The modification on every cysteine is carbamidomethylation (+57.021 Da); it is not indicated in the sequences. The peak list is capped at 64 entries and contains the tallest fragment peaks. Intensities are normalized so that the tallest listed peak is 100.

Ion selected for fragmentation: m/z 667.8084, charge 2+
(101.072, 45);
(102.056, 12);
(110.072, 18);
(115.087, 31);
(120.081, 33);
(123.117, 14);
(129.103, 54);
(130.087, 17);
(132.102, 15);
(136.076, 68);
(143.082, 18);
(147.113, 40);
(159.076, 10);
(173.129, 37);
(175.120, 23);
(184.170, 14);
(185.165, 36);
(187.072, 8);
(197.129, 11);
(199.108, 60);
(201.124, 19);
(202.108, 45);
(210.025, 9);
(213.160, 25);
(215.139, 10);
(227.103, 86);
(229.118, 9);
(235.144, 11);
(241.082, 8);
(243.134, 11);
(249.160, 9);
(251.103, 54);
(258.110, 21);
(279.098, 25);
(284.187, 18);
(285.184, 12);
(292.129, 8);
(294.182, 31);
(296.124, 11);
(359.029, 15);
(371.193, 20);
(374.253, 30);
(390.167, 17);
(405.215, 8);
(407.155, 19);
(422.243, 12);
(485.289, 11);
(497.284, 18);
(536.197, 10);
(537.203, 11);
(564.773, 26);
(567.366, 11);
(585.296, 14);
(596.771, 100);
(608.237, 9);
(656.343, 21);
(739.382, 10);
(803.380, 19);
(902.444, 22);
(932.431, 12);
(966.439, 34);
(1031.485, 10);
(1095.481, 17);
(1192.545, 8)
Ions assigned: 147.113 [y1 +K] | 294.182 [y2 +F] | 422.243 [y3 +Q] | 585.296 [y4 +Y] | 656.343 [y5 +A] | 803.380 [y6 +M(+15.99)] | 966.439 [y7 +Y] | 1095.481 [y8 +E] | 1192.545 [y9 +P] | 596.771 [y9^2+] | 143.082 [b2 +AA] | 129.103 [y1-H2O] | 130.087 [y1-NH3] | 405.215 [y3-NH3] | 739.382 [y6-CH4SO] | 902.444 [y7-CH4SO] | 1031.485 [y8-CH4SO] | 564.773 [y9-CH4SO^2+] | 115.087 [a2] | 390.167 [int(PEY)] | 537.203 [int(PEYM(+15.99))] | 608.237 [int(PEYM(+15.99)A)] | 101.072 [immonium Q] | 102.056 [immonium E] | 120.081 [immonium F] | 136.076 [immonium Y]
Hits:
* AAPEYM(+15.99)AYQFK (0.99)
Modified residues: oxidation on M6
Formula: C62H87N13O18S
Matched intensity: 47%
Bond coverage: 9 of 10
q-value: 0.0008
Protein: Glyceraldehyde-3-phosphate dehydrogenase (GAP, D7FSU9)
Position in protein: 79-89
Measured neutral mass: 1333.602 Da
Peptide ends: one end was not made by the enzyme
Residues the ladder does not order: none

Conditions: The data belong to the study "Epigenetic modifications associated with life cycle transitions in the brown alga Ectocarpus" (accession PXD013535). This sample is of Ectocarpus siliculosus origin. Experimental condition: strain: Ec32; material: histones from isolated nuclei; extract: acid-extracted histones, SDS-PAGE gel band, protease digest. The sample was digested using trypsin. Spectra were acquired by HCD fragmentation; the instrument was Q Exactive HF-X.